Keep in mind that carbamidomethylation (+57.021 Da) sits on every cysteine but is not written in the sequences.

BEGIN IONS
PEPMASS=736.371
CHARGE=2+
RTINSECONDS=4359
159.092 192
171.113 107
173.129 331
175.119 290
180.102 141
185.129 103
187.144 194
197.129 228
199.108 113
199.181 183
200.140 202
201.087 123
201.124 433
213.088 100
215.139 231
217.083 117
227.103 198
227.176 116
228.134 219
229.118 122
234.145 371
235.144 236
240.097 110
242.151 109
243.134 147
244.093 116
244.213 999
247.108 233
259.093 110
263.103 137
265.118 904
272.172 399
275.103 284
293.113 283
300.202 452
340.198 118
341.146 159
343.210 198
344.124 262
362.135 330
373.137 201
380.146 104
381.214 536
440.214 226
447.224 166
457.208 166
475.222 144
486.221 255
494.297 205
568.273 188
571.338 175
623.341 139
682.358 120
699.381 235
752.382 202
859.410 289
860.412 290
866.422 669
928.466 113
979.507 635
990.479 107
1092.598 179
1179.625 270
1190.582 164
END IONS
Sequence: EYSLLNEEIFSK (confidence 0.99)
PTMs: none | Formula: C67H102N14O23 | Theoretical neutral mass: 1470.7242 Da | Intensity explained: 37% | Cleavages seen: 9 of 11 | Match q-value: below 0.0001 | Taxon: Entamoeba histolytica
Fragment matches: 265.118 a2; 866.422 y7; 979.507 y8; 381.214 y3; 234.145 y2; 362.135 b3-H2O; 275.103 b2-H2O; 293.113 b2; 1179.625 y10; 486.221 int LNEE; 494.297 y4; 752.382 y6; 373.137 int NEE; 1092.598 y9; 475.222 b4-H2O; 623.341 y5; 380.146 b3

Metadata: Sample species: Entamoeba histolytica HM-1:IMSS. Sample details: strain: HM-1:IMSS; material: trophozoites; genotype: HA-EhRacM overexpression; treatment: DSP crosslinking; medium: BIS medium; extract: anti-HA co-immunoprecipitation eluate. Cleavage enzyme: trypsin. Source instrument: Orbitrap Fusion Lumos.